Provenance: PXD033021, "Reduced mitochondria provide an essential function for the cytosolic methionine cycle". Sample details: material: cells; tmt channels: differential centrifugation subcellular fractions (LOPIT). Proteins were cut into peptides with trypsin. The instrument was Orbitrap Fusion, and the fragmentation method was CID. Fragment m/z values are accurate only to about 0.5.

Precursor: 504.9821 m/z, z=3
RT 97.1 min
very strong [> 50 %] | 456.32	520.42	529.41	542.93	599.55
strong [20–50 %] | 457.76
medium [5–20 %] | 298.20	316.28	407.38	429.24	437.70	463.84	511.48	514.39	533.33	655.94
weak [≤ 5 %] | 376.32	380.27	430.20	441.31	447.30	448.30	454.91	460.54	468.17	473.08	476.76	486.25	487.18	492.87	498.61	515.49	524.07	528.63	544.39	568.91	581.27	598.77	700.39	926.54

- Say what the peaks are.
  y4+	456.32
y5++ +K(+229.16)	407.38
y6++ +T	457.76
y7++ +I	514.39
y8++ +G	542.93
y9++ +L	599.55
y10++ +I	655.94
y10+++	437.70
b3+ +DSI	316.28
b4+ +L	429.24
b5+ +G	486.25
b7+ +IT	700.39
b8++ +K(+229.16)	529.41
b3-H2O+	298.20
b5-H2O+	468.17
b8-H2O++	520.42
b4+ 13C	430.20

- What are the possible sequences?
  {"DSILGITK(+229.16)PAIR": "secure"}

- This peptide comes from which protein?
  Histone H4 (PAPYR_1215, A0ABQ8UHJ3), residues 25 to 36.